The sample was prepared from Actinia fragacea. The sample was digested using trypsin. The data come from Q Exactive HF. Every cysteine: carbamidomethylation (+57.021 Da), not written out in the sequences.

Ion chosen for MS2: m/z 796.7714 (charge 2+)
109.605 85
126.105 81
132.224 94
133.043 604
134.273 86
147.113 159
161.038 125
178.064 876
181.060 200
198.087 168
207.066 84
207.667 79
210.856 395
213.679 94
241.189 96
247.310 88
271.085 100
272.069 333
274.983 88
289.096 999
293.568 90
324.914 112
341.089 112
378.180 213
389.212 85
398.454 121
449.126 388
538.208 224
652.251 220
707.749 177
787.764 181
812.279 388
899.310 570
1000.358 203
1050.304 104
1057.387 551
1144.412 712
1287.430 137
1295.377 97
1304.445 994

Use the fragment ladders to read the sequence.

A precursor at m/z 796.7714 with charge 2+ means a neutral mass of 1591.528 Da.

y ladder, starting at 19.018 for water plus a proton, read from the C-terminus:
y1 147.113: +128.095 = K
y3 378.180: +231.067 = possibly A + C(+57.02)
y4 538.208: +160.028 = C(+57.02)
y5 652.251: +114.043 = N
y6 812.279: +160.028 = C(+57.02)
y7 899.310: +87.031 = S
y8 1000.358: +101.048 = T
y9 1057.387: +57.029 = G
y10 1144.412: +87.025 = S
y11 1304.445: +160.033 = C(+57.02)
Mass difference, last y ion to MH+: 288.09 = possibly C(+57.02) + Q

b series, N-terminal end first, starting from the mass of a proton (1.007):
b2 289.096: +288.089 = possibly C(+57.02) + Q
b3 449.126: +160.030 = C(+57.02)

From these steps alone: (288.089 Da)CSGTSCNC(231.067 Da)K.

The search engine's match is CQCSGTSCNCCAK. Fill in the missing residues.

Gap 288.089 -> C[+57.0215]Q (288.089)
Gap 231.067 -> C[+57.0215]A (231.068)
Its calculated mass is 1591.531 Da, and the precursor gives 1591.528.

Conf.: confident, 99%
Interpreted peaks: y1 (147.113); y3 (378.180); y4 (538.208); y5 (652.251); y6 (812.279); y7 (899.310); y8 (1000.358); y9 (1057.387); y10 (1144.412); y11 (1304.445); b2 (289.096); b3 (449.126); y11-NH3 (1287.430); y12-H2O^2 (707.749); b2-H2O (271.085); b2-NH3 (272.069); a1 (133.043); precursor-H2O^2 (787.764)